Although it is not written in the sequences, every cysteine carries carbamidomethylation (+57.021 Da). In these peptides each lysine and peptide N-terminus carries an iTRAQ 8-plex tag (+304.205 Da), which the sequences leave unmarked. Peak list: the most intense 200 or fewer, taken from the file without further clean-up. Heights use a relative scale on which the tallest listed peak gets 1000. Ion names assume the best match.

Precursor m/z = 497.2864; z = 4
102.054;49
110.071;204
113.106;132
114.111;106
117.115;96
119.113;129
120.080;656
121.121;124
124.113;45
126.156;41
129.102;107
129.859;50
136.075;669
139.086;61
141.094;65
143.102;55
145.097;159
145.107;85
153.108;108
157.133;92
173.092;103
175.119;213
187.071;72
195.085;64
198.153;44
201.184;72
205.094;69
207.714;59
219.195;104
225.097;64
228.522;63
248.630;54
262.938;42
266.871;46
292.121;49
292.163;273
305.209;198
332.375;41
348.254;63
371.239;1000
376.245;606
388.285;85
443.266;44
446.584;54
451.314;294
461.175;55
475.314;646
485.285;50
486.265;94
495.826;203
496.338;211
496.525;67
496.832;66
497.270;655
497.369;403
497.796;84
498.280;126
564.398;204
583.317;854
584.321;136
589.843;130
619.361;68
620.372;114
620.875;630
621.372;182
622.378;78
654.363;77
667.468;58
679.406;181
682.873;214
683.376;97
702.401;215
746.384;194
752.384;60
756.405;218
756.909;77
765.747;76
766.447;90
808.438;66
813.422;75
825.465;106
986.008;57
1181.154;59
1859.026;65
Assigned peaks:
102.054	immonium E
113.106	tag reporter
114.111	tag reporter
117.115	tag reporter
119.113	tag reporter
121.121	tag reporter
136.075	immonium Y
175.119	y1
187.071	internal GE
205.094	internal FG
292.163	y5²⁺
305.209	cleaved tag
348.254	a1
371.239	y3
376.245	b1
475.314	b2
486.265	y4
583.317	y5
584.321	y5 13C
589.843	y7²⁺
619.361	internal GEK
620.875	b6²⁺
621.372	b6²⁺ 13C
654.363	y8²⁺
679.406	b4
682.873	y9²⁺
683.376	y9²⁺ 13C
702.401	b7²⁺
746.384	y6
756.405	y10²⁺
756.909	y10²⁺ 13C
766.447	internal FGEK
808.438	b5
Rank 1: AVFGEKYPDPVR 99%
PTMs: only the fixed ones | Theoretical neutral mass: 1985.1196 Da | Error: -1.5 ppm | Share of listed intensity explained: 58% | Backbone bonds with an ion: 10 of 11 | Measured neutral mass: 1985.116 Da

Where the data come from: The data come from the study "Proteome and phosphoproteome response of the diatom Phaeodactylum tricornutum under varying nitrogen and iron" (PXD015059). organism=Phaeodactylum tricornutum. Experimental condition: material: cells; fraction: fraction 2. Spectra from LTQ Orbitrap Velos.